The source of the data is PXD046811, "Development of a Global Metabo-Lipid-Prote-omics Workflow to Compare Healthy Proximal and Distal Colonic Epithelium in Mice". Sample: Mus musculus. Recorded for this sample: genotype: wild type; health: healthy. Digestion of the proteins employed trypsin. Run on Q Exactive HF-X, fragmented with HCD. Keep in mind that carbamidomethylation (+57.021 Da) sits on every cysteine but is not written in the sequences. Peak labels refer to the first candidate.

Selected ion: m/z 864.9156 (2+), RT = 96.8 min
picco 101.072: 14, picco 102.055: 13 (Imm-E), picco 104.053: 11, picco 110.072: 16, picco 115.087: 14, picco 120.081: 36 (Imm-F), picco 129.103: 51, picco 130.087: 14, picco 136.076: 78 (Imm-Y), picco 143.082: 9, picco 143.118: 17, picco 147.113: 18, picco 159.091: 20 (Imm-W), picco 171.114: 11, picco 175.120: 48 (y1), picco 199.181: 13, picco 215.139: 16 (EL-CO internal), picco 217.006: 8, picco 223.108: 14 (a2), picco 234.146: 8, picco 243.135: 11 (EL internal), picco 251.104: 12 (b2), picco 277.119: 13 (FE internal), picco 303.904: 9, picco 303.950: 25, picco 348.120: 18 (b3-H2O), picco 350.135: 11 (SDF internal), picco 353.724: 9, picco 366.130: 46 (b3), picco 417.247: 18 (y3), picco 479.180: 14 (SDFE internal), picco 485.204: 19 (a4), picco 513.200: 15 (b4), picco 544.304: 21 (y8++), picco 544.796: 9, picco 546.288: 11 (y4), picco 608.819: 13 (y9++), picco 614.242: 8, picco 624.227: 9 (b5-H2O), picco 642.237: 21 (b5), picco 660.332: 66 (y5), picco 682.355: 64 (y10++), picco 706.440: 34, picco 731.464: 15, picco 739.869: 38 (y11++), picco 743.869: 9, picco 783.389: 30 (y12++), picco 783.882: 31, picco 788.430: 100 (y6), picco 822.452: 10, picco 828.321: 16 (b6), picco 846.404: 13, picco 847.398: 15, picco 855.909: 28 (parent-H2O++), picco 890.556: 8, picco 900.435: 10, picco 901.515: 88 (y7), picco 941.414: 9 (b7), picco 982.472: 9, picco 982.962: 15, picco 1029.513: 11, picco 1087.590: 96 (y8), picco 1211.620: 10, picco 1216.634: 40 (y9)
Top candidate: YSDFEWLKNELER [firm]
Modifications: none | Chemical formula: C79H113N19O25 | Precursor mass error: +0.7 ppm | Bonds covered: 11 of 12 | From protein: Sorting nexin-12 (Snx12, O70493) | Protein positions: 72-84 | Protein's organism: Mus musculus | Order taken from the database: L11-E12